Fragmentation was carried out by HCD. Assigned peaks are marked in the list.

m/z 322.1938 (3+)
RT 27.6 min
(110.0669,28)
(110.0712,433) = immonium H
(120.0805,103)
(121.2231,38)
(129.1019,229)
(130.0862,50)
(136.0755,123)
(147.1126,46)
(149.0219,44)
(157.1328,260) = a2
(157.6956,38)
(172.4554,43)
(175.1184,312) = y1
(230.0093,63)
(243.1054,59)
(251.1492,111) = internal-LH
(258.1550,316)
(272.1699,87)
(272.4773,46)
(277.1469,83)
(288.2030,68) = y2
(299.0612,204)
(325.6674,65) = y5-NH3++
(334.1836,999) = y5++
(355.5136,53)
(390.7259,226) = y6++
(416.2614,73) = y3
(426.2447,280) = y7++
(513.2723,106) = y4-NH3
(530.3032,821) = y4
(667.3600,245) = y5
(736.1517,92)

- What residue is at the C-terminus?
  Arginine, R.

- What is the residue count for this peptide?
  Length: 8 residues.

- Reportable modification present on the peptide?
  No, there is none to report.

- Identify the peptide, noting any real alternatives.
  - LALHNQIR	0.99

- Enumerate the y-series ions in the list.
  y1, y2, y3, y4, y5, y6 and y7.

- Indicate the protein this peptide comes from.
  Regulator of nonsense transcripts 1 (UPF1, Q92900), residues 570 to 577.

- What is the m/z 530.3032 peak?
  The ion at m/z 530.3032 is y4, corresponding to the last 4 residues (NQIR), charge 1+.